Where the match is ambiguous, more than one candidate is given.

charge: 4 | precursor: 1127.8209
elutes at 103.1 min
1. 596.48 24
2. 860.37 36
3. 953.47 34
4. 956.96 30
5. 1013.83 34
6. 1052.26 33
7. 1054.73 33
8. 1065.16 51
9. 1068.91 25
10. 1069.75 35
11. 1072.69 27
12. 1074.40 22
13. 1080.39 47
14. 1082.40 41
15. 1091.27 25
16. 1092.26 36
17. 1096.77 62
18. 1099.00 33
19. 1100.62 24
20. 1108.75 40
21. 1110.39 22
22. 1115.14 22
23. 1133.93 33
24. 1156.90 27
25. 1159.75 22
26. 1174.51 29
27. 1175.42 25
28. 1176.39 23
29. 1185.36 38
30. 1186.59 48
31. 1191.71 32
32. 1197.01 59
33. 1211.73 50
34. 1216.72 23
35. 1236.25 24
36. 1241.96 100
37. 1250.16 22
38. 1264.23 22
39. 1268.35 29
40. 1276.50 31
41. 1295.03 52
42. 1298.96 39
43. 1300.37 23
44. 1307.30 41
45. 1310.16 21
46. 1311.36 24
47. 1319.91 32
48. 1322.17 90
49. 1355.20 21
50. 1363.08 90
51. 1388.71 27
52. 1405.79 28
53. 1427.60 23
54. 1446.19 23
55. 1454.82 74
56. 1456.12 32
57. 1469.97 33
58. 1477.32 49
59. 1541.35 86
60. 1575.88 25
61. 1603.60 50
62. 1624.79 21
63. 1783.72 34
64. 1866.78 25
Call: RAAPFNNWLDGAIEDLQDVWLVHSVEETQSLLTAHEQFK selected as M+1 [0.65]; else RAAPFNNWLDGAIEDLQDVWLVHSVEETQ(deam)SLLTAHEQFK [0.05]
Fragment assignments (top candidate):
1. 596.48 24 "n/a"
2. 860.37 36 "y7"
3. 953.47 34 "n/a"
4. 956.96 30 "n/a"
5. 1013.83 34 "b18^2"
6. 1052.26 33 "n/a"
7. 1054.73 33 "n/a"
8. 1065.16 51 "n/a"
9. 1068.91 25 "n/a"
10. 1069.75 35 "b28^3"
11. 1072.69 27 "n/a"
12. 1074.40 22 "n/a"
13. 1080.39 47 "n/a"
14. 1082.40 41 "n/a"
15. 1091.27 25 "n/a"
16. 1092.26 36 "n/a"
17. 1096.77 62 "n/a"
18. 1099.00 33 "y19^2"
19. 1100.62 24 "n/a"
20. 1108.75 40 "n/a"
21. 1110.39 22 "n/a"
22. 1115.14 22 "n/a"
23. 1133.93 33 "n/a"
24. 1156.90 27 "b20^2"
25. 1159.75 22 "n/a"
26. 1174.51 29 "n/a"
27. 1175.42 25 "n/a"
28. 1176.39 23 "n/a"
29. 1185.36 38 "b10"
30. 1186.59 48 "n/a"
31. 1191.71 32 "y20^2"
32. 1197.01 59 "n/a"
33. 1211.73 50 "n/a"
34. 1216.72 23 "b32^3"
35. 1236.25 24 "n/a"
36. 1241.96 100 "n/a"
37. 1250.16 22 "n/a"
38. 1264.23 22 "n/a"
39. 1268.35 29 "n/a"
40. 1276.50 31 "n/a"
41. 1295.03 52 "n/a"
42. 1298.96 39 "y22^2"
43. 1300.37 23 "n/a"
44. 1307.30 41 "n/a"
45. 1310.16 21 "n/a"
46. 1311.36 24 "n/a"
47. 1319.91 32 "b35^3"
48. 1322.17 90 "b23-H2O^2 or y34^3"
49. 1355.20 21 "n/a"
50. 1363.08 90 "y23^2"
51. 1388.71 27 "n/a"
52. 1405.79 28 "n/a"
53. 1427.60 23 "y37^3"
54. 1446.19 23 "n/a"
55. 1454.82 74 "n/a"
56. 1456.12 32 "n/a"
57. 1469.97 33 "n/a"
58. 1477.32 49 "n/a"
59. 1541.35 86 "y26^2"
60. 1575.88 25 "n/a"
61. 1603.60 50 "b28^2"
62. 1624.79 21 "y28-NH3^2 or y28-H2O^2"
63. 1783.72 34 "b16"
64. 1866.78 25 "n/a"

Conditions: Proteolysis: trypsin. Note that fragmentation was by CID. Fragment tolerance: 0.5 m/z.